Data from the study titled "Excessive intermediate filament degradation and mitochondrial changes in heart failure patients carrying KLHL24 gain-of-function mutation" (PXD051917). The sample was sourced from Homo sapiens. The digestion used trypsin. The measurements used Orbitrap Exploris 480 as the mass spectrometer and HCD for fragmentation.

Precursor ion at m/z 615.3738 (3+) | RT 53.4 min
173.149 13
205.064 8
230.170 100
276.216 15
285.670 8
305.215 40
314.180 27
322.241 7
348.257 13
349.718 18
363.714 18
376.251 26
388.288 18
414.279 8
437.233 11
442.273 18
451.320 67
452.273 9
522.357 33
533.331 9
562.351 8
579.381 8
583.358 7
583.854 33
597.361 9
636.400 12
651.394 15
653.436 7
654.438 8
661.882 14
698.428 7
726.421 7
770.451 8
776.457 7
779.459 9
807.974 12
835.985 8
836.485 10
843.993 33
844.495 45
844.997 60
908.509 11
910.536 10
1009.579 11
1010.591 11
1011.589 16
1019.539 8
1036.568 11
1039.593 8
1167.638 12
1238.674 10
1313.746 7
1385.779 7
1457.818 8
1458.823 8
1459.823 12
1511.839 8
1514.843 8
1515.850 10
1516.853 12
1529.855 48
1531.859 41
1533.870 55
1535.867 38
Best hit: [TMTpro]-AK[TMTpro]QEQEAK[TMTpro] [very strong, 99%]
Elemental formula: C62[13C]21H141N15[15N]6O24
Calculated mass: 1843.0985 Da
Precursor error: +0.6 ppm
Intensity explained: 23%
Bond coverage: 7 of 7
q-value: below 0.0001
Order not fixed by the main ion series: none
Assignments: 305.215 (intact tag), 348.257 (a1), 376.251 (b1), 451.320 (y1), 522.357 (y2), 533.331 (b4++), 597.361 (b5++), 651.394 (y3), 661.882 (b6++), 726.421 (y7-NH3++), 779.459 (y4), 908.509 (y5), 1019.539 (y6-NH3), 1036.568 (y6)